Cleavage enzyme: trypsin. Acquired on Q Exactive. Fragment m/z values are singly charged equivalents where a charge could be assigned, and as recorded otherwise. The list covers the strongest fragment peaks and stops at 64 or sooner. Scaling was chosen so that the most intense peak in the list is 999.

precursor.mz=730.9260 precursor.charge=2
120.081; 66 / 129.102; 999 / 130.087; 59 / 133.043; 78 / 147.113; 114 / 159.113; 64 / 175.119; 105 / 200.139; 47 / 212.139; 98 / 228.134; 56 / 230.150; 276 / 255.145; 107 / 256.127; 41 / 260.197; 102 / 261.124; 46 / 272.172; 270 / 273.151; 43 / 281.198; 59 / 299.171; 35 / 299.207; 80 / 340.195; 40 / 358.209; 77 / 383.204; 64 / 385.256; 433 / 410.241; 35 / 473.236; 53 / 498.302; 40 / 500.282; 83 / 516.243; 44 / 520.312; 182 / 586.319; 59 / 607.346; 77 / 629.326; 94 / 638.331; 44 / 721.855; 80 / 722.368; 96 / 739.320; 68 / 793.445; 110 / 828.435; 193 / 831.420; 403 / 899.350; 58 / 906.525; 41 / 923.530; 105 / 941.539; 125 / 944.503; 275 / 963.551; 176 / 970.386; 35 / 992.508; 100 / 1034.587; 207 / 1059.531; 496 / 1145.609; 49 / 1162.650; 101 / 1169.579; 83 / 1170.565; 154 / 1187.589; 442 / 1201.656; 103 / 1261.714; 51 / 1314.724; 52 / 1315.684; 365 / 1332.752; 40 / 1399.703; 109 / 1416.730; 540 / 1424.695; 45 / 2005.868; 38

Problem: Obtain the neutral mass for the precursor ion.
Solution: 1459.837 Da [(m/z − 1.00728) × 2].

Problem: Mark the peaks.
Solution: y1 +K 147.113, y2 +I 260.197, y4 +PY 520.312, y5 +S 607.346, y7 +SV 793.445, y8 +L 906.525, y9 +G 963.551, y10 +A 1034.587, y11 +Q 1162.650, y12 +V 1261.714, y13 +A 1332.752, b2 +KA 200.139, b3 +V 299.207, b5 +QA 498.302, b10 941.539, b12 +PY 1201.656, y1-H2O 129.102, y1-NH3 130.087, y11-NH3 1145.609, b3-H2O 281.198, b4-NH3 410.241, b10-H2O 923.530, internal AVQ 299.171

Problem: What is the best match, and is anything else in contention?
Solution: KAVQAGLSVSPYIK
Assignment confidence: almost certain, 99%